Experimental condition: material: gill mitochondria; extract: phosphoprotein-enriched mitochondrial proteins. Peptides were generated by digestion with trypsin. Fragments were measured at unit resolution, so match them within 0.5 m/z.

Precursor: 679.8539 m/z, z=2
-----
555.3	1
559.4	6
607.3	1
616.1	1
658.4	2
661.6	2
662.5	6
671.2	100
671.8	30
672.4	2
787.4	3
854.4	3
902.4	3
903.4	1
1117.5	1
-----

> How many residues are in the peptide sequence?
12 amino acid residues.

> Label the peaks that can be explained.
555.3: b5-NH3, 658.4: y6, 671.2: precursor-H2O 2+, 671.8: precursor-NH3 2+, 787.4: y7, 902.4: y8, 903.4: y8 isotope

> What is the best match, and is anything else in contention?
QLSKDEVGQQAR, probability 0.99

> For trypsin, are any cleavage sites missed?
1 left uncut: after K4.

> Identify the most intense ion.
mz=671.2; ion=precursor-H2O 2+; description=the whole peptide after loss of water

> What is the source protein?
Bcl-2 Bcl-2 homology region 1-3 domain-containing protein (A0A8W8NLG0), residues 20 to 31 (shared; other genes: 2).